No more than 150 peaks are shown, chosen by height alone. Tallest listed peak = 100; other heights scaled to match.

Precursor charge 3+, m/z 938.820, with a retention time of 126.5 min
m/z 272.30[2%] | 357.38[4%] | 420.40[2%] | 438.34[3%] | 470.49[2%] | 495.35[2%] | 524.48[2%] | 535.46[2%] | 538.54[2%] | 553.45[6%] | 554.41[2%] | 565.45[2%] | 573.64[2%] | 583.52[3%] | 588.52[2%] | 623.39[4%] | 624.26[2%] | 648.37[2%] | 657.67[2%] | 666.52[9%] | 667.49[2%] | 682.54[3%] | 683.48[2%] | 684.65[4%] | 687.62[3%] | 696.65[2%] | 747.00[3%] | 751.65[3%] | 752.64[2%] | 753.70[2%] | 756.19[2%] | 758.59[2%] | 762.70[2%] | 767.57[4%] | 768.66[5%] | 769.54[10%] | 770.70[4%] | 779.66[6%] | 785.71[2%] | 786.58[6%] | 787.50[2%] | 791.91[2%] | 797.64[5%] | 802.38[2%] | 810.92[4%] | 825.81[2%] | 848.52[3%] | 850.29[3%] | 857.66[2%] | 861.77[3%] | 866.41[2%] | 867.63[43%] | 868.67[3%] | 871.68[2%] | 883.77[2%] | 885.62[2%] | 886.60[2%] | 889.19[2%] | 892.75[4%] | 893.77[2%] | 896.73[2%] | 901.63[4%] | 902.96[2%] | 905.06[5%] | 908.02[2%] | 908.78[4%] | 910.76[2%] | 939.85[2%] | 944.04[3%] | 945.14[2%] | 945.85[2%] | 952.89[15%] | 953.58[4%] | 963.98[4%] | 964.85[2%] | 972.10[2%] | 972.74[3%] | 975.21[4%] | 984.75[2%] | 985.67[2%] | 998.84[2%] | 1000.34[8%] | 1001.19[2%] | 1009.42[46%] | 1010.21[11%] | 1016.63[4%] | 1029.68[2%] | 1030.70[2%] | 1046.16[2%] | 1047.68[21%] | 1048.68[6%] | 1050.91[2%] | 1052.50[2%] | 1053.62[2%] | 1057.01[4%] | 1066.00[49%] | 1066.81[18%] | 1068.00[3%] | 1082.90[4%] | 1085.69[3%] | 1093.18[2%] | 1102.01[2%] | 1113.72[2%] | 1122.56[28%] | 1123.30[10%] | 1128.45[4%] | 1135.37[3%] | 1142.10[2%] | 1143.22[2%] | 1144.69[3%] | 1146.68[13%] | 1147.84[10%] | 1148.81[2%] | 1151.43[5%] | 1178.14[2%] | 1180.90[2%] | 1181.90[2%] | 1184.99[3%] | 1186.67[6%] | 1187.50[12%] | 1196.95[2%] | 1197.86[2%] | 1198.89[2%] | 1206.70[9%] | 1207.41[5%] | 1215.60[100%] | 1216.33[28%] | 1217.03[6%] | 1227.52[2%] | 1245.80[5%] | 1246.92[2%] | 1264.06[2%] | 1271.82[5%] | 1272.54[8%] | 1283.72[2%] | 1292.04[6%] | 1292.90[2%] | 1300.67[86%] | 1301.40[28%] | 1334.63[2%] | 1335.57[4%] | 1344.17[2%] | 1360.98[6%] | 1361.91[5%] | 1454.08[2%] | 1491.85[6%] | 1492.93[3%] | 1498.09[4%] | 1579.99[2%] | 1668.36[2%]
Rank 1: TLGIGELIIAVN[+0.9840]KMDVVDYSEDKYK
Confidence: 50%
Runners-up: none
Precursor neutral mass: 2813.438 Da
Peak identities:
1215.60 → y21++
1300.67 → y23++
1066.00 → y18++
1009.42 → y17++
867.63 → y23+++
1122.56 → y19++ or b21-H2O++
1047.68 → y8
952.89 → y16++
1146.68 → y9
1187.50 → y20++
769.54 → y6
1147.84 → y9 M+1
1206.70 → y21-H2O++
666.52 → b7-H2O
1272.54 → y22++
779.66 → b8-H2O
1491.85 → y12
1048.68 → y8 M+1
797.64 → b8
1245.80 → y10
770.70 → y6 M+1
892.75 → b9-H2O
684.65 → b7
1492.93 → y12 M+1
438.34 → y3
682.54 → y5
667.49 → b7-H2O M+1
1246.92 → y10 M+1
785.71 → b15++
535.46 → y4-H2O
910.76 → b9
893.77 → b9-H2O M+1

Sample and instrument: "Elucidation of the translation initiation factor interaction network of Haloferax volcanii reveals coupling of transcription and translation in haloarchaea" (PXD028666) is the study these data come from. The specimen is from Haloferax volcanii. The sample: material: cytoplasmic extract, nickel affinity eluate; extract: His6-tag co-affinity isolation, tryptic digest. The peptides come from proteins digested with trypsin. Tandem mass spectra were obtained on LTQ Orbitrap Velos by means of CID fragmentation. MS2 resolution: low (0.5 m/z tolerance).